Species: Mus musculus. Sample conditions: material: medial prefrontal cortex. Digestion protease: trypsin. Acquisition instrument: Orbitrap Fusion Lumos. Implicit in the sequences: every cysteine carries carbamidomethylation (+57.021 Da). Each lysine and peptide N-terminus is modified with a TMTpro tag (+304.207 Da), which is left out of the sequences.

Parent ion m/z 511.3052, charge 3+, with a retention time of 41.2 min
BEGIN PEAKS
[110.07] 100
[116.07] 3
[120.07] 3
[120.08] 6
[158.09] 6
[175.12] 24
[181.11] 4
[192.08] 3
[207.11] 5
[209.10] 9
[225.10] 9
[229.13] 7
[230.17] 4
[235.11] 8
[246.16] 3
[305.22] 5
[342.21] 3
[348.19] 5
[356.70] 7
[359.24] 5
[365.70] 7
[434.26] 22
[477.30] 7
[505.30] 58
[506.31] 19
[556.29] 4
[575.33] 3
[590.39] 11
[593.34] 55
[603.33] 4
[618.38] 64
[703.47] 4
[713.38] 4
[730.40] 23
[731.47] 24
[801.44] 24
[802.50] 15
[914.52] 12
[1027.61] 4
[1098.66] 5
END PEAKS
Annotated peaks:
175.12,y(1)
246.16,y(2)
359.24,y(3)
506.31,y(4)
593.34,y(5)
730.40,y(6)
365.70,y(6)^2
801.44,y(7)
914.52,y(8)
1027.61,y(9)
1098.66,y(10)
434.26,b(1)
505.30,b(2)
618.38,b(3)
731.47,b(4)
802.50,b(5)
158.09,y(1)-NH3
229.13,y(2)-NH3
342.21,y(3)-NH3
575.33,y(5)-H2O
713.38,y(6)-NH3
356.70,y(6)-H2O^2
477.30,a(2)
590.39,a(3)
703.47,a(4)
181.11,internal AH-CO
207.11,internal SF-CO
209.10,internal AH
225.10,internal HS
235.11,internal SF
348.19,internal SFL
110.07,imm(H)
120.08,imm(F)
305.22,cleaved tag
Sequences that fit:
  EALLAHSFLAR, 0.99
Theoretical neutral mass: 1530.8843 Da; Mass error: +6.2 ppm; Share of listed intensity explained: 96%; Backbone bonds with an ion: 10 of 10; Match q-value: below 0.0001; Protein match: Transmembrane protein 143 (Tmem143, Q8VD26); Order not shown by the fragments: none